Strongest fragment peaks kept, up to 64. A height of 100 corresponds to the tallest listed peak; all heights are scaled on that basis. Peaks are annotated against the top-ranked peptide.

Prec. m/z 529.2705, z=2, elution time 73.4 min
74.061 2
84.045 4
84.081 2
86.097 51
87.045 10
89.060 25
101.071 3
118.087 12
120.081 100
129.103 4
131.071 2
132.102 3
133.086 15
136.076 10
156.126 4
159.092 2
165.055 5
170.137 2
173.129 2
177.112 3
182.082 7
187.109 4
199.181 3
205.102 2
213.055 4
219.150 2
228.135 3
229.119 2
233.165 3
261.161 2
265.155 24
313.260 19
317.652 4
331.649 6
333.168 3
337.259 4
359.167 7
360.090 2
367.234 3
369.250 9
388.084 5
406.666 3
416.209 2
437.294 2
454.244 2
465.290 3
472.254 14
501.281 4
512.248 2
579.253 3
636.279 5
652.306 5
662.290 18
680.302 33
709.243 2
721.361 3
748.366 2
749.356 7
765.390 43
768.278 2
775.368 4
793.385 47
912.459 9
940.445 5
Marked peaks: 74.061 Imm-T | 86.097 Imm-L/I | 118.087 y1 | 120.081 Imm-F | 136.076 Imm-Y | 233.165 internal LF-CO | 261.161 internal LF | 265.155 y2 | 331.649 b6-H2O(2+) | 359.167 b3 | 579.253 b5 | 652.306 a6 | 662.290 b6-H2O | 680.302 b6 | 765.390 a7 | 775.368 b7-H2O | 793.385 b7 | 912.459 a8 | 940.445 b8
Best candidate: RSDYGTLFV, very strong
Monoisotopic mass: 1056.5240 Da; Error: +2.3 ppm; Bonds covered: 5 of 8; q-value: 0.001; Organism: Homo sapiens; Residues whose order the peaks leave open: R1-D3, Y4-G5

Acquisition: Biological source: Homo sapiens. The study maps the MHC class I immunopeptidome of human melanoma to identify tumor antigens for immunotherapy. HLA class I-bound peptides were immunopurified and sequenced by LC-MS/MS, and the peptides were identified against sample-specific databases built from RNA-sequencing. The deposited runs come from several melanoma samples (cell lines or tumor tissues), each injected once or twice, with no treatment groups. Conditions of this sample: extract: MHC class I immunoprecipitated peptides. These are peptides measured without any protease digest. Which instrument? orbitrap.